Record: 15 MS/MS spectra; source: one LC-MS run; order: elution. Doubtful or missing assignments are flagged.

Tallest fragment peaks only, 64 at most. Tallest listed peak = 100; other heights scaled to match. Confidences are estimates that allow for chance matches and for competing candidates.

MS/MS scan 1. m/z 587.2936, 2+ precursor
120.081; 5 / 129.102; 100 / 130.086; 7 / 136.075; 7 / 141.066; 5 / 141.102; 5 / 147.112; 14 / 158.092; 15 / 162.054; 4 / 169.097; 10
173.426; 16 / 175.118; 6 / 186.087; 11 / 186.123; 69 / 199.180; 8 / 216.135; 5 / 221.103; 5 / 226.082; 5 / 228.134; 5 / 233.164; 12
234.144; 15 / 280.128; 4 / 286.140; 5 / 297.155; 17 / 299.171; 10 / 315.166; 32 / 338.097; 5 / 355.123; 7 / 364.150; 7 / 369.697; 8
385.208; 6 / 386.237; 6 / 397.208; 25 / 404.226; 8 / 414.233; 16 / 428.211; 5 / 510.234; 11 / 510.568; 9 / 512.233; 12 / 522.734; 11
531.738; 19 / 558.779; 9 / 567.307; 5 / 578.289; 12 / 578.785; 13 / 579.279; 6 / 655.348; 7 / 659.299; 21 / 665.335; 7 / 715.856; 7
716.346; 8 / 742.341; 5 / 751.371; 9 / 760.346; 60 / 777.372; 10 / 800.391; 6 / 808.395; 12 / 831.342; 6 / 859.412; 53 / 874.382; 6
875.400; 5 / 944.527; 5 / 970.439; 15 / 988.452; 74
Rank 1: GKEVTFDYSK
Confidence in the match: very high
Elemental formula: C53H80N12O18; Calculated monoisotopic mass: 1172.5714 Da; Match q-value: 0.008; Precursor neutral mass: 1172.573 Da; Specificity: one end was not made by the enzyme
Ion assignments:
120.08  imm F
129.10  y1-H2O
130.09  y1-NH3
136.08  imm Y
147.11  y1
169.10  b2-NH3
186.12  b2
216.14  y2-H2O
234.14  y2
297.16  b3-H2O
315.17  b3
364.15  int TFD
386.24  a4
397.21  y3
414.23  b4
512.23  y4
558.78  y9(2+)
578.29  p-H2O(2+)
578.79  p-NH3(2+)
659.30  y5
742.34  y6-H2O
760.35  y6
777.37  b7
859.41  y7
970.44  y8-H2O
988.45  y8

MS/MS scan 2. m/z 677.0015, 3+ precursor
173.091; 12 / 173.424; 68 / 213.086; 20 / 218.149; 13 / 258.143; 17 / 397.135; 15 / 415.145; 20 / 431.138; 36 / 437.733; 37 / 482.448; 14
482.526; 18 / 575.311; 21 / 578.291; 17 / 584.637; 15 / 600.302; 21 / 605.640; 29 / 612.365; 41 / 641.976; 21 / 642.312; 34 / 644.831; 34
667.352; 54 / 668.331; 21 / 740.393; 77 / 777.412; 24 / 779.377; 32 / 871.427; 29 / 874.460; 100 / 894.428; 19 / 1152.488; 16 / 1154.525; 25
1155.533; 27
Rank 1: KPAVGSEAPDSDPTTSEIAR via the M+1 peak
Confidence in the match: low
Precursor neutral mass: 2027.983 Da (M+1 peak)
Ion assignments:
415.15  int PDSD
437.73  y8(2+)
575.31  y5
740.39  b8
777.41  y7
874.46  y8
1154.53  b12
1155.53  b12 13C

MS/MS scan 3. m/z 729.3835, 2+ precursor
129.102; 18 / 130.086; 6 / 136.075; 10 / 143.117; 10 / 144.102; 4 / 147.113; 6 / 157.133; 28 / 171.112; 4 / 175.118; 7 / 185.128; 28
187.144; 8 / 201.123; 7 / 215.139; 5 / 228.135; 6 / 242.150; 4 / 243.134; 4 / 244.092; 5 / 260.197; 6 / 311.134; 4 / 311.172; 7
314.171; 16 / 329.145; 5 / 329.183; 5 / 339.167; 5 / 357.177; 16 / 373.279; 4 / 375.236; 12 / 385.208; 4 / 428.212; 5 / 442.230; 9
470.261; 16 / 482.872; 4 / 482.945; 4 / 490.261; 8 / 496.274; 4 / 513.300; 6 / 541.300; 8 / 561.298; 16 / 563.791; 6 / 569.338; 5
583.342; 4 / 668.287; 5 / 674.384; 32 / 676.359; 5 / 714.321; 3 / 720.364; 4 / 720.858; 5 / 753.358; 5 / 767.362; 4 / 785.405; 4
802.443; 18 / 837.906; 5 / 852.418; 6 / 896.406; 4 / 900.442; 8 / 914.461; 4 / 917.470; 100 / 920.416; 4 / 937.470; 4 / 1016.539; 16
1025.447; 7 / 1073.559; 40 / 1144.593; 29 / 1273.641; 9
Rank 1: ALEAGVN[Deamidated]QLADTVR
Confidence in the match: very high
Elemental formula: C61H104N18O23; Calculated monoisotopic mass: 1456.7522 Da; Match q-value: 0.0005; Precursor neutral mass: 1456.752 Da
Ion assignments:
157.13  a2
175.12  y1
185.13  b2
201.12  int TV
215.14  int LE-CO
228.14  int AGV
242.15  int QL
243.13  int LE
244.09  int N[Deamidated]Q
314.17  b3
357.18  int N[Deamidated]QL
375.24  y3
385.21  b4
428.21  int N[Deamidated]QLA
442.23  b5
490.26  y4
513.30  a6
541.30  b6
561.30  y5
563.79  y11-H2O(2+)
674.38  y6
767.36  b8-NH3
802.44  y7
900.44  y8-NH3
917.47  y8
1016.54  y9
1073.56  y10
1144.59  y11
1273.64  y12

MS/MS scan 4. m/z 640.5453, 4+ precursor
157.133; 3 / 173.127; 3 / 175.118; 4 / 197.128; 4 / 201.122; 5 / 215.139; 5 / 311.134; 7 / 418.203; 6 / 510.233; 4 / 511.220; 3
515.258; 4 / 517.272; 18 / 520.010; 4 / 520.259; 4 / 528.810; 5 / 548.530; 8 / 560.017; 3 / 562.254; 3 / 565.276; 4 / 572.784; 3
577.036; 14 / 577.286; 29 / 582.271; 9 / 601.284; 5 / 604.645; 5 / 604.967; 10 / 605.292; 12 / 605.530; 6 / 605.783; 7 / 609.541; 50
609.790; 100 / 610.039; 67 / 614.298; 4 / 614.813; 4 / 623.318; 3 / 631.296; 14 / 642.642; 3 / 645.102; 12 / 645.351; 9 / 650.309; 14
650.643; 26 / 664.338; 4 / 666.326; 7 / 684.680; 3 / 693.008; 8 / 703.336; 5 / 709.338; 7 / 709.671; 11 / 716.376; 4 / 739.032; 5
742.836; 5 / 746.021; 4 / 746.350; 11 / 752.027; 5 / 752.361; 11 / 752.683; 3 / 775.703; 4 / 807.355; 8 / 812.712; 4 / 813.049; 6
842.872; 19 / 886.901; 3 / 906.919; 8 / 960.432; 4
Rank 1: QAQEAIK[+58.0055]AEAERC[+58.0055]GMYFVNER
Confidence in the match: very low
Precursor neutral mass: 2558.152 Da
Ion assignments:
175.12  y1
311.13  b3-NH3
418.20  y3
510.23  b5-H2O
511.22  b5-NH3
517.27  y4
605.29  b11-H2O(2+)
605.78  b11-NH3(2+)
614.30  b11(2+)
623.32  b6-H2O
664.34  y5
752.68  b19(3+)

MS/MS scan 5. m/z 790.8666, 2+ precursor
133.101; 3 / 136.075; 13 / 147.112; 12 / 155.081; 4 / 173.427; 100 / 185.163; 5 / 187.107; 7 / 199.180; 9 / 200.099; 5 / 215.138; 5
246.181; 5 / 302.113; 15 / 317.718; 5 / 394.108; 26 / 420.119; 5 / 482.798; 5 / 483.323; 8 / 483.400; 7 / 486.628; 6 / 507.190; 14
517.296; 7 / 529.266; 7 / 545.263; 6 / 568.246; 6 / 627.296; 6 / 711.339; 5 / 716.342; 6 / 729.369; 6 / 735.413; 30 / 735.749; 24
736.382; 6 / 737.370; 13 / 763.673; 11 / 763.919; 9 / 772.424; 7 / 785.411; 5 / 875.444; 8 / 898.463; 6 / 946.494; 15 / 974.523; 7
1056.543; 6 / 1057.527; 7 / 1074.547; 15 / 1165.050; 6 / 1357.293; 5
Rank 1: [+27.9949]-FC[+58.0055]GIQAKDDAEAVK
Confidence in the match: low
Precursor neutral mass: 1579.719 Da
Ion assignments:
147.11  y1
246.18  y2
394.11  b3
507.19  b4
517.30  y5
529.27  y10-NH3(2+)
568.25  b10(2+)
875.44  y8
946.49  y9
1056.54  y10-H2O
1057.53  y10-NH3
1074.55  y10

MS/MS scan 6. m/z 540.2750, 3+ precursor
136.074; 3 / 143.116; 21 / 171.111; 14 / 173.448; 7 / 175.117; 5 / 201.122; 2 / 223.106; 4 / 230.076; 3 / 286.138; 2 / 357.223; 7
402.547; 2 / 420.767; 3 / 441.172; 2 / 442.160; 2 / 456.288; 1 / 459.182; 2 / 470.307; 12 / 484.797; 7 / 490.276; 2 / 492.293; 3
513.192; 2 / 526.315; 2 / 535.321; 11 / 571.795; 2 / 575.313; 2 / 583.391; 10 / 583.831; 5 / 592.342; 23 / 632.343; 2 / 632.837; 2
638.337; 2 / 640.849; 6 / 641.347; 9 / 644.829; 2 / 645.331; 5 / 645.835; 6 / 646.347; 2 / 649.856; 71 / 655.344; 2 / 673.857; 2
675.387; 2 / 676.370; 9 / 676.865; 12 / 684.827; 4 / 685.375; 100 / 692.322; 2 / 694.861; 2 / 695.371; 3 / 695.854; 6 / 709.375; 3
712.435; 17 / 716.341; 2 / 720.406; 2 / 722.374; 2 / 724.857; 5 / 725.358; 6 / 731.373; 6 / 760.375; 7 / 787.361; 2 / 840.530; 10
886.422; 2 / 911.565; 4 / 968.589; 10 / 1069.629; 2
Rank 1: VADNTGAK[+58.0055]ELLC[+58.0055]IR
Confidence in the match: very low
Precursor neutral mass: 1617.803 Da
Ion assignments:
143.12  a2
171.11  b2
175.12  y1
286.14  b3
675.39  y5
716.34  y12-NH3(2+)
724.86  y12(2+)
725.36  y12(2+) 13C
760.38  y13(2+)

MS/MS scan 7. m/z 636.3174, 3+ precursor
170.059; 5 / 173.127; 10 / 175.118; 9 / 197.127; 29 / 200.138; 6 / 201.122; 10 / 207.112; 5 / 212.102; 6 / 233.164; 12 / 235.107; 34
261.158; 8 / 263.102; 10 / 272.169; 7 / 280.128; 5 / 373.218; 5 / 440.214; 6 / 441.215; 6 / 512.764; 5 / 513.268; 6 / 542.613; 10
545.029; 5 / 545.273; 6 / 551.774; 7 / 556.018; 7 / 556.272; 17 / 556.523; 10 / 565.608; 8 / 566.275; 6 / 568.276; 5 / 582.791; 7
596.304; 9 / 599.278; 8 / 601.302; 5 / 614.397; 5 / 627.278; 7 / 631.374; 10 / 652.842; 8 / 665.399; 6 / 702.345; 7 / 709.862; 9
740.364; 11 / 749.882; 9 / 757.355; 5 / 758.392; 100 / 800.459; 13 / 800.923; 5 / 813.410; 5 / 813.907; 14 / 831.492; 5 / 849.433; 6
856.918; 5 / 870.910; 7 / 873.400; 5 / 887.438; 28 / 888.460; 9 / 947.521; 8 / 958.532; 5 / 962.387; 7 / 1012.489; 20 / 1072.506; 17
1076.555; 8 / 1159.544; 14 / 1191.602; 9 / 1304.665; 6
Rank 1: DFQPNLDEFGEKITPR via the M+1 peak
Confidence in the match: very high
Elemental formula: C85H128N22O28; Calculated monoisotopic mass: 1904.9268 Da; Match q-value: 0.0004; Precursor neutral mass: 1905.930 Da (M+1 peak)
Ion assignments:
175.12  y1
212.10  int PN
235.11  a2
263.10  b2
272.17  y2
373.22  y3
440.21  int PNLD
596.30  y10(2+)
614.40  y5
652.84  y11(2+)
709.86  y12(2+)
749.88  y13-NH3(2+)
758.39  y13(2+)
800.46  y7
813.41  y14-H2O(2+)
813.91  y14-NH3(2+)
887.44  y15-NH3(2+)
947.52  y8
1076.56  y9
1191.60  y10
1304.67  y11

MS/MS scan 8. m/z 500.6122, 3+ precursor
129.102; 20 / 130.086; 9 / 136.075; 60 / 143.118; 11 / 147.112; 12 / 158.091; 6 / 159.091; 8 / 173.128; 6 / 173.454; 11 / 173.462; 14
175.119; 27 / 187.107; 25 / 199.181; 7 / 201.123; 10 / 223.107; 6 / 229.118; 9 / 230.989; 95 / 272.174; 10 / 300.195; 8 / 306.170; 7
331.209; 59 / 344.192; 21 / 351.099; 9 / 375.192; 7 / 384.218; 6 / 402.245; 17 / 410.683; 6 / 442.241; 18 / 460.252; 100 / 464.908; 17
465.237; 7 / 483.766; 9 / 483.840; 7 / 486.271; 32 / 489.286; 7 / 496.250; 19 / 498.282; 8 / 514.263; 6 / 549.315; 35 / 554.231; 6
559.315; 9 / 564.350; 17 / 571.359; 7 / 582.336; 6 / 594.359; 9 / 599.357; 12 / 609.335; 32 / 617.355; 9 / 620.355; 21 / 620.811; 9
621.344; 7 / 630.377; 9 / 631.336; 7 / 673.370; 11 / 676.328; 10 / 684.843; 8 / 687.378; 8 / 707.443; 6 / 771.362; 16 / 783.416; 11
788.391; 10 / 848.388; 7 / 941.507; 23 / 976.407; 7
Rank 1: LK[Carboxymethyl]WILDNVEGVR
Confidence in the match: moderate
Precursor neutral mass: 1498.815 Da
Ion assignments:
158.09  y1-NH3
159.09  imm W
175.12  y1
300.20  b2
331.21  y3
442.24  y4-H2O
460.25  y4
486.27  b3
559.32  y5
571.36  a4
582.34  b4-NH3
599.36  b4
673.37  y6
771.36  y7-NH3
788.39  y7
941.51  b7

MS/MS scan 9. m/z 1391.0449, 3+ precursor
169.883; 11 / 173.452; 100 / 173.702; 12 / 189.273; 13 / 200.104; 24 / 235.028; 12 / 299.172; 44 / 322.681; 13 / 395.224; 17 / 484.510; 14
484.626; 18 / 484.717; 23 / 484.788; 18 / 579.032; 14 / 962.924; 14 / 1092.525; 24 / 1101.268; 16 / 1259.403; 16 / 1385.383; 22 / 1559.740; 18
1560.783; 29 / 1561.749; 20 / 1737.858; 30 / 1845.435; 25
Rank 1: QAVIANTPYVQIQVLRPDTTWTDPVVGDTPVTADEGFR via the M+1 peak
Confidence in the match: low
Precursor neutral mass: 4170.113 Da (M+1 peak)
Ion assignments:
200.10  b2
299.17  b3
395.22  b4-NH3
1092.53  y10
1559.74  y15

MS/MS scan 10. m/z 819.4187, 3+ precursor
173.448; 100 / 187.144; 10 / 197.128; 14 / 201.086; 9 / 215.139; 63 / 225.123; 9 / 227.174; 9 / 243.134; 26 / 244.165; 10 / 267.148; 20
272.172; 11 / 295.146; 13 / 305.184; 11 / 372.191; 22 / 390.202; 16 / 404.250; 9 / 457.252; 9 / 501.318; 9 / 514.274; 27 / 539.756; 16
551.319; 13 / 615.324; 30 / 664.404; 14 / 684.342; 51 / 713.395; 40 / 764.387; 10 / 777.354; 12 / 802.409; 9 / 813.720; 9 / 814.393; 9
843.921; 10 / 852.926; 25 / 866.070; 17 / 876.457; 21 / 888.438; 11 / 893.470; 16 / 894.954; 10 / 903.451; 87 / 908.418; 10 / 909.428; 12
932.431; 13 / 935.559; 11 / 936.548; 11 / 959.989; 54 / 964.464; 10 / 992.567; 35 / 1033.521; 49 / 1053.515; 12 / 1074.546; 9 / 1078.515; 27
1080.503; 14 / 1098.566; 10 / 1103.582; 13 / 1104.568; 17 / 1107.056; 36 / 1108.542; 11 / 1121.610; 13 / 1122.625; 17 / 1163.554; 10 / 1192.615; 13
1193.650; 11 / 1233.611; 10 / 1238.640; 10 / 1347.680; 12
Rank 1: EIFFITTQELEDLYPDRTPK via the M+1 peak
Confidence in the match: very high
Elemental formula: C113H171N25O36; Calculated monoisotopic mass: 2454.2319 Da; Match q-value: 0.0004; Precursor neutral mass: 2455.234 Da (M+1 peak)
Ion assignments:
215.14  a2
225.12  b2-H2O
243.13  b2
244.17  y2
267.15  int FF-CO
295.15  int FF
372.19  b3-H2O
390.20  b3
501.32  y4
713.40  y6
802.41  y13(2+)
843.92  y14-H2O(2+)
852.93  y14(2+)
876.46  y7
903.45  y15(2+)
959.99  y16(2+)
1033.52  y17(2+)
1104.57  y9
1107.06  y18(2+)
1233.61  y10

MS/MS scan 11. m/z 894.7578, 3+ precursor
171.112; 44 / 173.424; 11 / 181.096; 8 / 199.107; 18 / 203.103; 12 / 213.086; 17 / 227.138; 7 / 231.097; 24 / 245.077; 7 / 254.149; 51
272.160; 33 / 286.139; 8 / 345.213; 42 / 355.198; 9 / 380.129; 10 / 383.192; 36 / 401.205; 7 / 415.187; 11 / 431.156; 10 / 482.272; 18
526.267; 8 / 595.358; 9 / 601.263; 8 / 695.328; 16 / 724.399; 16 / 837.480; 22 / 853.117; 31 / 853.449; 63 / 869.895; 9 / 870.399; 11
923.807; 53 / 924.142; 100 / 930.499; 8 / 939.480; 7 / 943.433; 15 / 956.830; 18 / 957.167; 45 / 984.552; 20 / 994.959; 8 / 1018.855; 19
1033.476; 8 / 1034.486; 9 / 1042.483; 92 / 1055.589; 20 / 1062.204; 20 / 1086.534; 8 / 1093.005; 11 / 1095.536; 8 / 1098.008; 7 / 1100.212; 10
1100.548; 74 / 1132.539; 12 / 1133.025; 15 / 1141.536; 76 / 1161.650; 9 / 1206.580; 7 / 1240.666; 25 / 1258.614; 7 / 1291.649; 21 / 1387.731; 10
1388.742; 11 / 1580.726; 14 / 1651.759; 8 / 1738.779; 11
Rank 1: FC[+58.0055]AIPSTSGTATEVTAFSVITDYNK via the M+1 peak
Confidence in the match: low
Precursor neutral mass: 2681.252 Da (M+1 peak)
Ion assignments:
380.13  b3
939.48  y8
1086.53  y9
1258.61  y11

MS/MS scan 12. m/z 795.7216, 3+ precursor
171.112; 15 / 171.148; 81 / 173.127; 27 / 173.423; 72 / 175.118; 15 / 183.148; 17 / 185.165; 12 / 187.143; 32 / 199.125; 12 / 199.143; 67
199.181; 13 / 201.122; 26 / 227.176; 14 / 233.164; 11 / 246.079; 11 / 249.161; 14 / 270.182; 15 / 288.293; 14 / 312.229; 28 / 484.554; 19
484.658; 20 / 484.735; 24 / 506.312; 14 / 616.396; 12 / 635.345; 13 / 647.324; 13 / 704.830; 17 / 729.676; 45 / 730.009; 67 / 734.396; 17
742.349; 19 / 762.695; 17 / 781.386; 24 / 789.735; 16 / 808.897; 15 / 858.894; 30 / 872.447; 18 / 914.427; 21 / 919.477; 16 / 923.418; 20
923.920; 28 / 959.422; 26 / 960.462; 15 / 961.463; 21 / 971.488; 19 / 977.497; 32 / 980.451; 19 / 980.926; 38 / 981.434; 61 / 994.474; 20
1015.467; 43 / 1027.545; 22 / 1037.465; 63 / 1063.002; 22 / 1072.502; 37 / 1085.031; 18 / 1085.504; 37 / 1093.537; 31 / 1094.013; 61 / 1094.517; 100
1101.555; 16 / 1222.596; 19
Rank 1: VVILDEPTSSLTDNEVEALFR plus a calcium ion in place of two protons (+37.947 Da), site not determined
Confidence in the match: low
Precursor neutral mass: 2384.143 Da
Ion assignments:
171.15  a2
175.12  y1
199.14  b2
312.23  b3
506.31  y4
635.35  y5
729.68  y19(3+)
730.01  y19(3+) 13C
762.70  y20(3+)
858.89  y15(2+)
923.42  y16(2+)
923.92  y16(2+) 13C
960.46  y8-NH3
977.50  y8
980.93  y17(2+)
981.43  y17(2+) 13C
1037.47  y18(2+)
1085.50  y19-NH3(2+)
1094.01  y19(2+)
1094.52  y19(2+) 13C

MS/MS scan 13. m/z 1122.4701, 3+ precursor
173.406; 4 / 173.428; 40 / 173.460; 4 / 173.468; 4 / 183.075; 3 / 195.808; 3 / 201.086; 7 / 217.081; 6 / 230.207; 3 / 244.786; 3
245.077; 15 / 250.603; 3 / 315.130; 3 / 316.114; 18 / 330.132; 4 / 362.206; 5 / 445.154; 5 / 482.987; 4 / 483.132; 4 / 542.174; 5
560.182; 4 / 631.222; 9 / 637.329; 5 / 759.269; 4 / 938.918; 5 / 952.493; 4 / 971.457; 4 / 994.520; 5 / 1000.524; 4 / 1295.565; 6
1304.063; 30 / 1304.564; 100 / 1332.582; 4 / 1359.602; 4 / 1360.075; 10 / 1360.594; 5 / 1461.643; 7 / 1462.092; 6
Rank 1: DEAEDAQPGDEFWDEDQDRWFFFQASGK
Confidence in the match: high
Elemental formula: C150H197N37O53; Calculated monoisotopic mass: 3364.3857 Da; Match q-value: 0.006; Precursor neutral mass: 3364.388 Da; Specificity: one end was not made by the enzyme
Ion assignments:
217.08  a2
245.08  b2
315.13  int DAQ
316.11  b3
362.21  y4
445.15  b4
542.17  b5-H2O
560.18  b5
631.22  b6
637.33  y6
759.27  b7
1295.57  y21-NH3(2+)
1304.06  y21(2+)

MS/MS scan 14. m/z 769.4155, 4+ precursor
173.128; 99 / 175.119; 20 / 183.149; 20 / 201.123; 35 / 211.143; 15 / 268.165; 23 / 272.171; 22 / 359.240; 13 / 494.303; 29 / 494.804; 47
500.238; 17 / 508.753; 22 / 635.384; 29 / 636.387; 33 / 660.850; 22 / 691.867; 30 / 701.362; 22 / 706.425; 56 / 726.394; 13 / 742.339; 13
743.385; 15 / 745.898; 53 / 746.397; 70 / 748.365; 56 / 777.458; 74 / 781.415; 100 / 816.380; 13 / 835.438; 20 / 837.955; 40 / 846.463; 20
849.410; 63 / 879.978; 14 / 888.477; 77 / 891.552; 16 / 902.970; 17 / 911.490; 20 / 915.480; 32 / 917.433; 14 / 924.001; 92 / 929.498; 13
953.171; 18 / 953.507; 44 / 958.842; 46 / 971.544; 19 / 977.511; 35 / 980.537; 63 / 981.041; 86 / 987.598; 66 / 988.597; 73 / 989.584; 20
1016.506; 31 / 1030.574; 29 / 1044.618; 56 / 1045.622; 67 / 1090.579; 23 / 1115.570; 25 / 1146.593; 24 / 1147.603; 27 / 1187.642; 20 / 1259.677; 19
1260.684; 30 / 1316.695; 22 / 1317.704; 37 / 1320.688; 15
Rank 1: SLGSNNKTN[Deamidated]VVLATLAGLTELKTPEEFAR
Confidence in the match: low
Competing matches: SLGSN[Deamidated]NKTNVVLATLAGLTELKTPEEFAR [very low]; SLGSNN[Deamidated]KTNVVLATLAGLTELKTPEEFAR [very low]
Positional isomers that this scan does not fully resolve.
Precursor neutral mass: 3073.633 Da
Ion assignments for the leading candidate:
173.13  a2
175.12  y1
201.12  b2
500.24  b10-NH3(2+)
508.75  b10(2+)
660.85  y11(2+)
691.87  b14-H2O(2+)
701.36  b7
745.90  y13(2+)
746.40  y13(2+) 13C
748.37  y6
781.42  y14(2+)
837.96  y15(2+)
849.41  y7
879.98  y16-NH3(2+)
888.48  y16(2+)
915.48  y17-NH3(2+)
917.43  b9
924.00  y17(2+)
958.84  y27(3+)
971.54  y18-H2O(2+)
977.51  y8
980.54  y18(2+)
981.04  y18(2+) 13C
1016.51  b10
1090.58  y9
1115.57  b11
1187.64  y22(2+)
1320.69  y11

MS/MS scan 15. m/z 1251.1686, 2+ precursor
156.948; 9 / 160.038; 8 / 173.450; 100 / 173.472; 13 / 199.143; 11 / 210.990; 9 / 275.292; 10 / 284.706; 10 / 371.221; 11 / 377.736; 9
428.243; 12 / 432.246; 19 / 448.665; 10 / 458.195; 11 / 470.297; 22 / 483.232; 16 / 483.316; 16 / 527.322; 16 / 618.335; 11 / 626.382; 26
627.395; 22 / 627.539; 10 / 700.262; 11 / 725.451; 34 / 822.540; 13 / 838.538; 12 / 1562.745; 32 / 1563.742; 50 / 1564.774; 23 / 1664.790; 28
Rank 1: VVVTGLGVITPIGNDVDSFWN[Deamidated]GIK
Confidence in the match: low
Precursor neutral mass: 2500.323 Da
Ion assignments:
199.14  b2
432.25  y4
618.34  y5
626.38  b7
725.45  b8
838.54  b9
1562.75  y14
1563.74  y14 13C

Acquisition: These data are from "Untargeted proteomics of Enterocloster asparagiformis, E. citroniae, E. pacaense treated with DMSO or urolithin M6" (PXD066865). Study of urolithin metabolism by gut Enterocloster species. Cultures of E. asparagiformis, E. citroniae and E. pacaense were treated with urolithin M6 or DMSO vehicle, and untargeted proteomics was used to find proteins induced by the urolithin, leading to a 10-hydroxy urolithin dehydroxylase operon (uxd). The sample: material: cell lysate; treatment: vehicle (DMSO); time: 4 h. Cleavage enzyme: trypsin. The mass spectrometer used for acquisition was Orbitrap Fusion.